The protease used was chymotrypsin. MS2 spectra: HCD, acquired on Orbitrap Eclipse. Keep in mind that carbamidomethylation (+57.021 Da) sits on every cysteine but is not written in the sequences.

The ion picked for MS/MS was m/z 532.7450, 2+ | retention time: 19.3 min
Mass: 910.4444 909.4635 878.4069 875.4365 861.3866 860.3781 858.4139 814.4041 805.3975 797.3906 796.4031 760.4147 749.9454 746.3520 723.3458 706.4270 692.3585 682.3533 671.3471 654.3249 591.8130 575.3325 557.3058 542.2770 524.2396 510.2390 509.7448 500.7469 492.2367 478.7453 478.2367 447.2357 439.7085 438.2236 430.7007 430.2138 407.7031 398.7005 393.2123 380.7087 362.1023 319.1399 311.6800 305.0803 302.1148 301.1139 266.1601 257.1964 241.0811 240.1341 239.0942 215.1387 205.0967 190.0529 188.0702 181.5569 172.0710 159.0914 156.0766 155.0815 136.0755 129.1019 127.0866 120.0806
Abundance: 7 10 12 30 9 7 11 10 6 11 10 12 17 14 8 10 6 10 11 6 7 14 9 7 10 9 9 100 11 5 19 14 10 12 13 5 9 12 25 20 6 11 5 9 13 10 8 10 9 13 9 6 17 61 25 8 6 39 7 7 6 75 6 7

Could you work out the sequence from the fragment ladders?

From precursor m/z 532.7450 and charge 2+, the neutral mass comes to 1063.475 Da.

y ions read from the C-terminal end; the starting point is water plus a proton (19.018):
y1 205.0967: +186.0789 = W
y2 319.1399: +114.0432 = N
y3 447.2357: +128.0958 = K
y4 575.3325: +128.0968 = K
y6 760.4147: +185.0822 = tentatively A + N, or G + Q, order unknown
y7 875.4365: +115.0218 = D
What is left from the last y ion to MH+: 189.05 = M(+15.99) with the terminal +42.01

Start at 1.007 (a proton) and follow the b series from the N-terminus:
b1 190.0529: +189.0456 = M(+15.99) with the terminal +42.01
b2 305.0803: +115.0274 = D
b3 362.1023: +57.0220 = G
b 746.3520: +384.2497 = a gap that this step does not resolve
Going from the last b ion to the whole peptide (MH+ minus water): 300.12 = tentatively H + Y, or N + W, order unknown

From b 362.1023, y 575.3325 and the neutral mass: 128.06 = Q

Peptide: (ac)-M(ox)DGQKKNW | calculated mass: 1063.476 Da.

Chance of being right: 0.99
Peak identities: immonium W 159.09; b1 190.05; y1 205.10; b2-CH4SO 241.08; int(DGQ) 301.11; y2-NH3 302.11; b2 305.08; y2 319.14; b3 362.10; y6²⁺ 380.71; y3-NH3 430.21; b7²⁺ 430.70; y7²⁺ 438.22; y3 447.24; prec-CH4SO²⁺ 500.75; y4 575.33; b6-CH4SO 682.35; b6 746.35; y6 760.41; y7-NH3 858.41; y7 875.44